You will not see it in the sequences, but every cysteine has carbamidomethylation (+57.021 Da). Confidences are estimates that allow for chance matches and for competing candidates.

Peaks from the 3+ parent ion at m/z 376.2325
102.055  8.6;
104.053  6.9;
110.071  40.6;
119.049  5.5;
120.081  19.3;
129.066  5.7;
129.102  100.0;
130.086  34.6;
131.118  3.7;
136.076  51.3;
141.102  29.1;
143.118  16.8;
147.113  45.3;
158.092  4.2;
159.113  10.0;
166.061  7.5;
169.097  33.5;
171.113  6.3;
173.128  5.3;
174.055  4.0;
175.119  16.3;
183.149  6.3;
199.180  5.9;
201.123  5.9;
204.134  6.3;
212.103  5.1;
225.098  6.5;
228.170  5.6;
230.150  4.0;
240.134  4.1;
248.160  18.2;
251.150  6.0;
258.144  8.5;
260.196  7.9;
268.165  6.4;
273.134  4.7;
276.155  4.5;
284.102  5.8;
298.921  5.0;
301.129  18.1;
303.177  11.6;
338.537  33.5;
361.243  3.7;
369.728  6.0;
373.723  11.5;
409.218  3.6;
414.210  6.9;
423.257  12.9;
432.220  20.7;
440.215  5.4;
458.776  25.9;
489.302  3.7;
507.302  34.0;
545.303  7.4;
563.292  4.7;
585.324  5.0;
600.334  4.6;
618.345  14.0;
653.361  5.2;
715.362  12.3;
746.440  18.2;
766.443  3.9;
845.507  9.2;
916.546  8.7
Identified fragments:
147.11 y1
248.16 y2
361.24 y3
489.30 y4
618.35 y5
746.44 y6
373.72 y6++
845.51 y7
423.26 y7++
916.55 y8
458.78 y8++
507.30 y9++
338.54 y9+++
766.44 b7
129.10 y1-H2O
130.09 y1-NH3
230.15 y2-H2O
600.33 y5-H2O
183.15 a2
268.17 internal PAV
653.36 internal PAVKEQ
102.06 imm E
Leading candidate: IPAVKEQITK (prob. 99%)
Elemental formula: C51H91N13O15
Calculated monoisotopic mass: 1125.6758 Da
Intensity explained: 48%
Bond coverage: 9 of 9
Protein: Heat shock 70 kDa protein 4L (HSPA4L, O95757)
Protein positions: 347-356
Species: Homo sapiens
Observed mass: 1125.676 Da

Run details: Origin (species): Homo sapiens. The sample: method: strong cation exchange fractionation; extract: strong cation exchange peptide fraction; fraction: SCX fraction X. The protein sample was treated with trypsin for digestion. Fragmentation method: HCD.